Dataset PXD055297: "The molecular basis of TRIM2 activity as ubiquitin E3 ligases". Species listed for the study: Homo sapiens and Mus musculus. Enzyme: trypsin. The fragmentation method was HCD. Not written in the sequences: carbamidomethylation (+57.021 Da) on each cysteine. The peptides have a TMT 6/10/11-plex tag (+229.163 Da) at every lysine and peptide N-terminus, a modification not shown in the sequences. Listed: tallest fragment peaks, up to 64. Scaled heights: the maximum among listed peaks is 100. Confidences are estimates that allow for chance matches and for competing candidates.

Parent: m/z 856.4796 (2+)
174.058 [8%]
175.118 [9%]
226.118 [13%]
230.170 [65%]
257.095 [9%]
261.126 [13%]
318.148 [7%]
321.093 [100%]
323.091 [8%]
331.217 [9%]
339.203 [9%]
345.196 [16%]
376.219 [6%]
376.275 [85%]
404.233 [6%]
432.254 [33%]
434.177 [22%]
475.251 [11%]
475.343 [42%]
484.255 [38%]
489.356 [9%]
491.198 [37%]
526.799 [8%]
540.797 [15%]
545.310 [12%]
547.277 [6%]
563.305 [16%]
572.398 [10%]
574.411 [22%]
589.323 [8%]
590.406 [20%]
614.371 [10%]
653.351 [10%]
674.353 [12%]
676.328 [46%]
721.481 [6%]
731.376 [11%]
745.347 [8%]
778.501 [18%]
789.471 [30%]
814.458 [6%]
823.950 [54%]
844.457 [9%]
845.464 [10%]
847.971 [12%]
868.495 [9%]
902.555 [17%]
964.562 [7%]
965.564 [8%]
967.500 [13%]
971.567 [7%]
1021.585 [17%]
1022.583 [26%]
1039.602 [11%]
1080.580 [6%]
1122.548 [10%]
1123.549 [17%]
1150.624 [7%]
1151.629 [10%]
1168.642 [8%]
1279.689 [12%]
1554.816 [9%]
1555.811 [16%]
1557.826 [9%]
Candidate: DSIEGIYDTLK (very high, 99%)
Modified residues: only the fixed ones
Calculated monoisotopic mass: 1710.9446 Da
Mass error: +0.0 ppm
Intensity explained: 28%
Bonds covered: 8 of 10
Measured neutral mass: 1710.945 Da
Cleavage: one end was not made by the enzyme
Residues the ladder does not order: S2-I3, Y7-D8
What each peak is:
174.058 [8%] <?>
175.118 [9%] <?>
226.118 [13%] <?>
230.170 [65%] <whole tag>
257.095 [9%] <?>
261.126 [13%] <?>
318.148 [7%] <?>
321.093 [100%] <?>
323.091 [8%] <?>
331.217 [9%] <?>
339.203 [9%] <?>
345.196 [16%] <b1>
376.219 [6%] <?>
376.275 [85%] <y1>
404.233 [6%] <a2>
432.254 [33%] <?>
434.177 [22%] <?>
475.251 [11%] <?>
475.343 [42%] <?>
484.255 [38%] <?>
489.356 [9%] <y2>
491.198 [37%] <?>
526.799 [8%] <?>
540.797 [15%] <?>
545.310 [12%] <b3>
547.277 [6%] <?>
563.305 [16%] <?>
572.398 [10%] <y3-H2O>
574.411 [22%] <?>
589.323 [8%] <?>
590.406 [20%] <y3>
614.371 [10%] <?>
653.351 [10%] <?>
674.353 [12%] <b4>
676.328 [46%] <?>
721.481 [6%] <?>
731.376 [11%] <b5>
745.347 [8%] <?>
778.501 [18%] <?>
789.471 [30%] <?>
814.458 [6%] <?>
823.950 [54%] <?>
844.457 [9%] <b6>
845.464 [10%] <b6 13C>
847.971 [12%] <precursor-NH3++>
868.495 [9%] <y5>
902.555 [17%] <?>
964.562 [7%] <?>
965.564 [8%] <?>
967.500 [13%] <?>
971.567 [7%] <?>
1021.585 [17%] <?>
1022.583 [26%] <?>
1039.602 [11%] <?>
1080.580 [6%] <?>
1122.548 [10%] <b8>
1123.549 [17%] <?>
1150.624 [7%] <y8-NH3>
1151.629 [10%] <y8-NH3 13C>
1168.642 [8%] <?>
1279.689 [12%] <?>
1554.816 [9%] <?>
1555.811 [16%] <?>
1557.826 [9%] <?>